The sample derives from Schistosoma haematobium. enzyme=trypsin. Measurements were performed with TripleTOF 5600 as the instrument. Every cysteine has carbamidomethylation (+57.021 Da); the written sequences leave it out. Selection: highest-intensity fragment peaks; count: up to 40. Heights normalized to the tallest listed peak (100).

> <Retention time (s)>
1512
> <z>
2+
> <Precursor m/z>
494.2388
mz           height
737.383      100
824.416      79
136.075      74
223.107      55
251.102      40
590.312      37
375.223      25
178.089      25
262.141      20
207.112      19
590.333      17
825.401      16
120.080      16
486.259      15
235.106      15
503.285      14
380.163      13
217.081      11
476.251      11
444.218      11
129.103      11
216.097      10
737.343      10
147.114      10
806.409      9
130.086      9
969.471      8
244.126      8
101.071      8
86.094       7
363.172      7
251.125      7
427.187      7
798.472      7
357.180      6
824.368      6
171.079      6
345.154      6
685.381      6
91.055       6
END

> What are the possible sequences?
- YSFSQLDK, very strong, 99%

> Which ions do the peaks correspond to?
y1 (147.114), y2 (262.141), y3 (375.223), y4 (503.285), y5 (590.312), y6 (737.383), y7 (824.416), b2 (251.102), y1-H2O (129.103), y1-NH3 (130.086), y2-H2O (244.126), y4-NH3 (486.259), y7-H2O (806.409), b3-H2O (380.163), a2 (223.107), SF-CO internal (207.112), SQ internal (216.097), SF internal (235.106), QLD internal (357.180), FSQL internal (476.251), L/I immonium (86.094), Q immonium (101.071), F immonium (120.080), Y immonium (136.075)

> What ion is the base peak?
m/z 737.383 is due to y6, that is, the last 6 residues (FSQLDK), charge 1+.

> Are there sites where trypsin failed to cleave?
No.

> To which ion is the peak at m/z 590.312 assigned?
The signal at m/z 590.312 corresponds to y5, namely the last 5 residues (SQLDK), charge 1+.

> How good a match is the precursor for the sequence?
The expected m/z is 494.2427, making the error -8.0 ppm.